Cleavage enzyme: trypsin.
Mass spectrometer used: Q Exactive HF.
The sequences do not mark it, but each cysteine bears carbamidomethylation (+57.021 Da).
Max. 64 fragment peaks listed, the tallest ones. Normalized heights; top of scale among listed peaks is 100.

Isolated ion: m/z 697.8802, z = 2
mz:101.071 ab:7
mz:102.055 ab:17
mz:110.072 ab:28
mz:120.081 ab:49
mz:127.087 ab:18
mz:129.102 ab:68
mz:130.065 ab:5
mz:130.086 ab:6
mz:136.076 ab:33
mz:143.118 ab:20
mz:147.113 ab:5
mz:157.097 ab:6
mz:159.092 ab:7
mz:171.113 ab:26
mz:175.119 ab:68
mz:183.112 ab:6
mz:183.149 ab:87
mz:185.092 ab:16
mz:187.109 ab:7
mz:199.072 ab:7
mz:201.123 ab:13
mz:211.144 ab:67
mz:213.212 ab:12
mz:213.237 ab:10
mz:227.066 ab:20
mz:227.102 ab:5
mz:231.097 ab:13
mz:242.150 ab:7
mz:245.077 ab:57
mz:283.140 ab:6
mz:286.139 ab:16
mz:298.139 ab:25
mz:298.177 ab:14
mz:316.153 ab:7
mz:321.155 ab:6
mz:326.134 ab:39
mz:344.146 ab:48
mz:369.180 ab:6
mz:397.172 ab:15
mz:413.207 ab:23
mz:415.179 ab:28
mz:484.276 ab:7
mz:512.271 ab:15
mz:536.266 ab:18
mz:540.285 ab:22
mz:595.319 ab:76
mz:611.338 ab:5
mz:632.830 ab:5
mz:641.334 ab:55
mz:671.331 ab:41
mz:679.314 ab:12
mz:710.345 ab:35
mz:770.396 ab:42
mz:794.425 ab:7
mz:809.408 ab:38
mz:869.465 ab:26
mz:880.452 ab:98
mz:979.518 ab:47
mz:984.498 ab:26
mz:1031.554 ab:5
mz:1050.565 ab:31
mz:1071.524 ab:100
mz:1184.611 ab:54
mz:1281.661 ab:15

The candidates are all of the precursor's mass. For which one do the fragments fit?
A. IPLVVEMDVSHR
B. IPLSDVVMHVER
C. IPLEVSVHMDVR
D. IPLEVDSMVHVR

B

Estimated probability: 0.99
Assignments:
175.119: y1
540.285: y4
671.331: y5
770.396: y6
869.465: y7
984.498: y8
1071.524: y9
536.266: y9++
1184.611: y10
1281.661: y11
641.334: y11++
211.144: b2
183.149: a2
298.139: internal-LSD-H2O
298.177: internal-PLS
316.153: internal-LSD
512.271: internal-PLSDV
611.338: internal-PLSDVV
102.055: immonium E
110.072: immonium H